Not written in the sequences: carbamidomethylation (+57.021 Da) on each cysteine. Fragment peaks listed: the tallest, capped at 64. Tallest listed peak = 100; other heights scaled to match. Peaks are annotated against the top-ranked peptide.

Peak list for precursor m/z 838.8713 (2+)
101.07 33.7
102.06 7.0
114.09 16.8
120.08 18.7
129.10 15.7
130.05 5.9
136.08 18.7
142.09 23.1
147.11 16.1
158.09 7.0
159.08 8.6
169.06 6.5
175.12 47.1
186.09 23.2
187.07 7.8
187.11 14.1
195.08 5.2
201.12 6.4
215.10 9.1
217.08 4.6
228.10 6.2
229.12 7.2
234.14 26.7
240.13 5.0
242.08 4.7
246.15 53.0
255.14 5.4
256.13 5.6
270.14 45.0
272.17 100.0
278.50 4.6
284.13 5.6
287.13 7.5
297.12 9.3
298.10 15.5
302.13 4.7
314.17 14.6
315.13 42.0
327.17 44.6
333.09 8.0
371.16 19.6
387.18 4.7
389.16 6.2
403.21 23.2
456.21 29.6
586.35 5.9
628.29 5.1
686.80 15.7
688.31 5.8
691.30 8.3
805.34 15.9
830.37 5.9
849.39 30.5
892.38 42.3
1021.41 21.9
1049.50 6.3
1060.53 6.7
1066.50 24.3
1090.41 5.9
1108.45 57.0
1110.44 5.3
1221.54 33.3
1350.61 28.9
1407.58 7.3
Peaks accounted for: 175.12 y1 +R, 272.17 y2 +P, 403.21 y3 +M, 691.30 y6 +CGA, 805.34 y7 +N, 892.38 y8 +S, 1108.45 y10 +SE, 1221.54 y11 +L, 142.09 b1 +[Acetyl]-V, 270.14 b2 +Q, 327.17 b3 +G, 456.21 b4 +E, 158.09 y1-NH3, 255.14 y2-NH3, 114.09 a1, 830.37 prec-NH3(2+), 159.08 int GE-CO, 169.06 int GE-H2O, 186.09 int QG, 187.07 int GE, 201.12 int LS, 217.08 int SE, 297.12 int QGE-H2O, 315.13 int QGE, 387.18 int GELS, 101.07 immonium Q, 102.06 immonium E
Putative peptide: [Acetyl]-VQGELSESNCGAMPR (confidence 99%)
Mods: acetylation on the N-terminus | Molecular formula: C66H109N21O26S2 | Calculated monoisotopic mass: 1675.7294 Da | Precursor mass error: -0.8 ppm | Backbone bonds with an ion: 11 of 14 | Neutral mass: 1675.728 Da

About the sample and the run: This one is from Homo sapiens. Sample conditions: run type: fraction series; material: post-mortem brain tissue; clinical group: dementia; fraction: ERLIC fraction 11. The proteins were cleaved with trypsin. The experiment used HCD for fragmentation.